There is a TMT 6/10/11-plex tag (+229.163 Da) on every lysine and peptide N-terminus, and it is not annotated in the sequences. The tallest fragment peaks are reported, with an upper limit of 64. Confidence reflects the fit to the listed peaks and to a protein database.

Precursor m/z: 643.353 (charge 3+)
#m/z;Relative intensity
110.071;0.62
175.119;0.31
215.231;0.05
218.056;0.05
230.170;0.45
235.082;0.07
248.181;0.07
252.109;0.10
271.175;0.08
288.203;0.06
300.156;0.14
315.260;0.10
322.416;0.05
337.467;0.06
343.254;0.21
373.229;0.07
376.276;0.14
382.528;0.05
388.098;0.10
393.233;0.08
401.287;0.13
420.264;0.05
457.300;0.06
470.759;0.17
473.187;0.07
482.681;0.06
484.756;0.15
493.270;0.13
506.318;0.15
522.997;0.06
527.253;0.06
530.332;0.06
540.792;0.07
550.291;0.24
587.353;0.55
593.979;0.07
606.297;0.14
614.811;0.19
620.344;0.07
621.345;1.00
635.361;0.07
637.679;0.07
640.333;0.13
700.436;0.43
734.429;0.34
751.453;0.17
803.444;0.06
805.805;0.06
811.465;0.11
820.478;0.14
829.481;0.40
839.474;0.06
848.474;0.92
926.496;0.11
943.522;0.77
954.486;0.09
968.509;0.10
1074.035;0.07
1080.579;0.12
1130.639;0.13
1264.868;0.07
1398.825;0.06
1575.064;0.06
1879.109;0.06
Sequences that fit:
  LYDLNHNEIGELIR [99%]
Mods: only the fixed ones; Formula: C83[13C]4H139N22[15N]O26; Calculated monoisotopic mass: 1927.0366 Da; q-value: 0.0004; Taxon: Canis lupus; Measured neutral mass: 1927.037 Da; Order not shown by the fragments: none
Peak assignments:
imm H 110.071
y(1) 175.119
tag ion 230.170
int(NH) 252.109
y(2)-NH3 271.175
y(2) 288.203
int(EIG) 300.156
a(1) 315.260
b(1) 343.254
y(3) 401.287
b(6)-NH3++ 484.756
b(6)++ 493.270
b(2) 506.318
y(4) 530.332
y(9)++ 540.792
b(7)++ 550.291
y(5) 587.353
b(8)-NH3++ 606.297
b(8)++ 614.811
b(3) 621.345
p-NH3+++ 637.679
y(6) 700.436
b(4) 734.429
y(7)-H2O 811.465
a(5) 820.478
y(7) 829.481
b(5) 848.474
y(8)-NH3 926.496
y(8) 943.522
b(6)-NH3 968.509
y(9) 1080.579

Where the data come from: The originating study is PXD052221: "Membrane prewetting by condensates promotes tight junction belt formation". The sample comes from Canis lupus familiaris. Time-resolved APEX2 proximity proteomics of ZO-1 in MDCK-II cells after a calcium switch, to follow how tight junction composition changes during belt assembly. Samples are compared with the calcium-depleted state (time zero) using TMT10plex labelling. Sample details: strain: MDCK-II. Protease: trypsin. The experiment used Orbitrap Fusion Lumos as its mass spectrometer.